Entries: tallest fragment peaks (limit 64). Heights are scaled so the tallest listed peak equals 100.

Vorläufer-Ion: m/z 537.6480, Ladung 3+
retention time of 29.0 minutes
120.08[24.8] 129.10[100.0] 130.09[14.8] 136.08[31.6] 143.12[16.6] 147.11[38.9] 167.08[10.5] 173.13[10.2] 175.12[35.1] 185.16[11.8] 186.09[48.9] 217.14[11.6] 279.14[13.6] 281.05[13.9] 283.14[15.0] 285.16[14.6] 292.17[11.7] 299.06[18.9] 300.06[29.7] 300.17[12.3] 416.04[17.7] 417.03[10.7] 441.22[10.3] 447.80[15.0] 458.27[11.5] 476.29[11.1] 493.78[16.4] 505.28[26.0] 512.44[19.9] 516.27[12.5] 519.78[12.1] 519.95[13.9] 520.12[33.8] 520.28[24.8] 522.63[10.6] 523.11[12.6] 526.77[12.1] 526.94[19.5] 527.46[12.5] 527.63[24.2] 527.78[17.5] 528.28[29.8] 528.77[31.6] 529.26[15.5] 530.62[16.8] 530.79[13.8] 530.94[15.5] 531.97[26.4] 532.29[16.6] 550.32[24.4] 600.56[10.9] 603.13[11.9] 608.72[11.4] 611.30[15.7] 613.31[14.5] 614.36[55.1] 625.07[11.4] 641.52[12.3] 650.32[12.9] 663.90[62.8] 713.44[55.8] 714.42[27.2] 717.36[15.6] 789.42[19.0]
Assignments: 175.12 y1 +R | 717.36 y7 | 493.78 y9^2+ +IR | 550.32 y10^2+ +I | 614.36 y11^2+ +K | 663.90 y12^2+ +V | 713.44 y13^2+ +V | 186.09 b2 +GQ | 285.16 b3 +V | 447.80 b8^2+ | 531.97 prec-17^3+
Rank 1: GQVVKIIRPSETAGR
How sure: 99%
Other possibilities: nothing close
Calculated mass: 1609.9264 Da
Backbone bonds with an ion: 7 of 14
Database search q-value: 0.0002
Source protein: DNA-directed RNA polymerases I, II, and III subunit RPABC1 (POLR2E, P19388)
Residues: 188-202
Stretches of unproven order: G1-Q2, I7-R8, P9-G14

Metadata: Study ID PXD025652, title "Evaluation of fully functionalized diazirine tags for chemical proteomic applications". The sample originates from Homo sapiens. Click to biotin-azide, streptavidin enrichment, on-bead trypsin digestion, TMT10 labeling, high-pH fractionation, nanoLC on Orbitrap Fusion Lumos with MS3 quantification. Enzyme: trypsin. Peptides were fragmented with HCD and the spectra were recorded on Orbitrap Fusion Lumos.